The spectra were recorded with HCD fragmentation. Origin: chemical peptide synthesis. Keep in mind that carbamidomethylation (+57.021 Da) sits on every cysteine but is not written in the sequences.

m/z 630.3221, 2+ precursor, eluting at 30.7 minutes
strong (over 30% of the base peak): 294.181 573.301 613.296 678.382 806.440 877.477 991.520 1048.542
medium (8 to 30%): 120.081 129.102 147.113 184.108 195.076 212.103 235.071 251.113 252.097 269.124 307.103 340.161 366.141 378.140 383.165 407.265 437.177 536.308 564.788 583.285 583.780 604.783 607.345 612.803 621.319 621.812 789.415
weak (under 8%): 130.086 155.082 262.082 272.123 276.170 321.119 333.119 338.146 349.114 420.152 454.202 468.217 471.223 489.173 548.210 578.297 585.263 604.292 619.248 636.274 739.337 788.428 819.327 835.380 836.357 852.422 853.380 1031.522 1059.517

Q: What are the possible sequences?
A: NPGNAQAAEIFK [high]

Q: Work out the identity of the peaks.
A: 120.081 (imm(F)) | 129.102 (y1-H2O+) | 130.086 (y1-NH3+) | 147.113 (y1+) | 155.082 (PG internal) | 184.108 (a2+) | 195.076 (b2-NH3+) | 212.103 (b2+) | 251.113 (b3-H2O+) | 252.097 (b3-NH3+) | 269.124 (b3+) | 272.123 (AAE internal) | 276.170 (y2-H2O+) | 294.181 (y2+) | 340.161 (PGNA internal) | 366.141 (b4-NH3+) | 383.165 (b4+) | 407.265 (y3+) | 437.177 (b5-NH3+) | 454.202 (b5+) | 468.217 (PGNAQ internal) | 536.308 (y4+) | 564.788 (y11-NH3++) | 573.301 (y11++) | 607.345 (y5+) | 621.319 (parent-H2O++) | 621.812 (parent-NH3++) | 636.274 (b7-NH3+) | 678.382 (y6+) | 788.428 (y7-H2O+) | 789.415 (y7-NH3+) | 806.440 (y7+) | 836.357 (b9-NH3+) | 853.380 (b9+) | 877.477 (y8+) | 991.520 (y9+) | 1031.522 (y10-NH3+) | 1048.542 (y10+)

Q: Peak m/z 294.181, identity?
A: The signal at m/z 294.181 corresponds to y2+, namely the last 2 residues (FK), charge 1+.

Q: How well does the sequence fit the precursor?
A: m/z (calc) = 630.3226; error = -0.8 ppm.